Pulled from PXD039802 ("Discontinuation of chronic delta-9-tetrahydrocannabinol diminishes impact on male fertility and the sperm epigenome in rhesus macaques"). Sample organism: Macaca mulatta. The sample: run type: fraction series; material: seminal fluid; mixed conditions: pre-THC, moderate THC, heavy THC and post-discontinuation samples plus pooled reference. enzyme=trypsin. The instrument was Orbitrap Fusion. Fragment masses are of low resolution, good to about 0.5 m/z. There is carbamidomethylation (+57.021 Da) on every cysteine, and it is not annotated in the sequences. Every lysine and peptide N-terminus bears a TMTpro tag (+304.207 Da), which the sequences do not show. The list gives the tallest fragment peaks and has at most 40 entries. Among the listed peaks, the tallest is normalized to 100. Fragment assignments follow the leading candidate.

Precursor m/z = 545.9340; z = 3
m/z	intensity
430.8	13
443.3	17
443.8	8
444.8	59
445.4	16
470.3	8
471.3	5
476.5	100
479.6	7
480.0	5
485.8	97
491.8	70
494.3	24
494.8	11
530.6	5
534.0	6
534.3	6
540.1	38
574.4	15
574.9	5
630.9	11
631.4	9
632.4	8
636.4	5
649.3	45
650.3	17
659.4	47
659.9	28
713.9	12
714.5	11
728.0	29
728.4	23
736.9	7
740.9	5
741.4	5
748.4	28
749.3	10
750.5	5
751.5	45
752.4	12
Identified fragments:
444.8 b5(2+)
659.4 b9(2+)
649.3 y5
751.5 b4
540.1 p-H2O(3+)
728.0 b10(2+)
748.4 y6
494.3 b6(2+)
650.3 y5 13C
443.3 y7(2+)
574.4 b7(2+)
752.4 b4 13C
630.9 b8(2+)
749.3 y6 13C
636.4 b3
Interpretation: LSMDHVCLGHY
Match confidence: confident, 99%
Close rivals: none found
Mods: only the fixed ones
Molecular formula: C65[13C]7H111N17[15N]2O20S2
Matched intensity: 46%
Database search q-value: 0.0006
Organism: Macaca mulatta
Order taken from the database: L1-M3